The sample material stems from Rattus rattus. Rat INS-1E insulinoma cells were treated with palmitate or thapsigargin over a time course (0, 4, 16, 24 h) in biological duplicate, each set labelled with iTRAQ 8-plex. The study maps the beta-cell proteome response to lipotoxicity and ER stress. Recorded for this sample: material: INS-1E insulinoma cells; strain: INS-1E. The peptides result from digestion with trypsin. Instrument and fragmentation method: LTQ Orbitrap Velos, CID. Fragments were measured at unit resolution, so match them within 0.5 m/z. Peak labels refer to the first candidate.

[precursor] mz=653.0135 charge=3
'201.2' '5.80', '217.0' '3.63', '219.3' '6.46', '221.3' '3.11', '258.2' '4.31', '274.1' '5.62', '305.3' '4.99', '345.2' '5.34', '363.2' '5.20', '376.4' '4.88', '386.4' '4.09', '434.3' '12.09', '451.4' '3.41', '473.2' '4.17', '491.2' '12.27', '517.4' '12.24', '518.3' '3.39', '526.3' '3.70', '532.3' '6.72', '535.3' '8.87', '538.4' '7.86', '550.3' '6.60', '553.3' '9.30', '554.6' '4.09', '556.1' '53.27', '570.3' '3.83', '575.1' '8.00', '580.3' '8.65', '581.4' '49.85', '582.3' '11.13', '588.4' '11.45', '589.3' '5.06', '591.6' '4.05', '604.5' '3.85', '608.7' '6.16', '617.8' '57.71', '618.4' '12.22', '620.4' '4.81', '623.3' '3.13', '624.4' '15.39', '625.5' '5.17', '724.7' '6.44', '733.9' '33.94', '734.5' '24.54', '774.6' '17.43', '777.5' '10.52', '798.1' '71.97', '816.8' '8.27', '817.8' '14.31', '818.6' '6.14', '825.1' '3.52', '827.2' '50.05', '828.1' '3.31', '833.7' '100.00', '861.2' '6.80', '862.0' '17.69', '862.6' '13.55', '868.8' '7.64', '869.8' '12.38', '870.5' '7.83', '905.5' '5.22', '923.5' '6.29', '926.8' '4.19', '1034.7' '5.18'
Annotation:
363.2,y(4)
491.2,y(5) +Q
923.5,y(6) +K(itraq8)
434.3,b(1) +(itraq8)-E
535.3,b(2) +T
777.5,b(4) +IE
905.5,b(5) +Q
1034.7,b(6) +E
733.9,b(7)^2 +K(itraq8)
798.1,b(8)^2 +Q
833.7,b(9)^2 +A
862.0,b(10)^2 +G
274.1,y(3)-H2O
345.2,y(4)-H2O
473.2,y(5)-H2O
517.4,b(2)-H2O
620.4,a(3)
518.3,b(2)-H2O M+1
Interpretation: (itraq8)-ETIEQEK(itraq8)QAGES, probability 99%
Formula: C68[13C]14H137N21[15N]2O31
Calculated monoisotopic mass: 1956.0261 Da
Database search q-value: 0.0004
Neutral mass: 1956.019 Da
Residues the ladder does not order: I3-E4, E11-S12